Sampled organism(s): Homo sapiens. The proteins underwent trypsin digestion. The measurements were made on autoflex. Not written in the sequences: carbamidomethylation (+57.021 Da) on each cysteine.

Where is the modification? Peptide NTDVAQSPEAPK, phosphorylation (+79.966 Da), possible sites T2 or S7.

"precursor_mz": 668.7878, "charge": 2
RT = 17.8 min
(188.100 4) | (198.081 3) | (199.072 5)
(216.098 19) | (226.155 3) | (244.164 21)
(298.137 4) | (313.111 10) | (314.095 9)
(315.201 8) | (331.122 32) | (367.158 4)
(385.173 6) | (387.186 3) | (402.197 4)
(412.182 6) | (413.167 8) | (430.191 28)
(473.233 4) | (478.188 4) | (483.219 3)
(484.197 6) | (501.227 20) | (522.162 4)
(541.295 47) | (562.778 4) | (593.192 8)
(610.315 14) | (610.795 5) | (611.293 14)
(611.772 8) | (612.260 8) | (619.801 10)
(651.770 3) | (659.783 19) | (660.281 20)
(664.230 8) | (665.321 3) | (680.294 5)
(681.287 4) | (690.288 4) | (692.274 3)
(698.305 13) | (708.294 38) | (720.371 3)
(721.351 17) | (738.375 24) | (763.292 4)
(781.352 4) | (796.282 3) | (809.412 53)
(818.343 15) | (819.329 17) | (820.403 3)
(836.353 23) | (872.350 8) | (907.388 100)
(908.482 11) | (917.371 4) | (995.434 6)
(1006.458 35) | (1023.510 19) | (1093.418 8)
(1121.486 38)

Modification site S7, peptide NTDVAQS[Phospho]PEAPK. Evidence: y(6) at 708.294, y(8) at 907.388 and y(10) at 1121.486. Fits S7. Does not fit T2.

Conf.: high, 99%
Marked peaks: 907.388 y(8); 809.412 y(8)-98; 541.295 y(5); 708.294 y(6); 1121.486 y(10); 1006.458 y(9); 331.122 b(3); 430.191 b(4); 738.375 y(7)-98; 836.353 y(7); 244.164 y(2); 501.227 b(5); 660.281 p-17^2; 1023.510 y(10)-98; 659.783 p-18^2; 216.098 b(2); 819.329 y(7)-17; 818.343 y(7)-18; 610.315 y(6)-98; 698.305 b(7)-98; 908.482 y(9)-98; 619.801 p-98^2; 313.111 b(3)-18; 314.095 b(3)-17; 413.167 b(4)-17; 315.201 y(3); 612.260 b(6)-17; 611.772 y(11)^2; 1093.418 b(10); 484.197 b(5)-17; 412.182 b(4)-18; 995.434 b(10)-98; 199.072 b(2)-17; 402.197 a(4); 690.288 y(6)-18; 473.233 a(5); 562.778 y(11)-98^2; 188.100 a(2); 298.137 int. PEA; 387.186 int. TDVA; 226.155 y(2)-18; 483.219 b(5)-18; 796.282 b(7)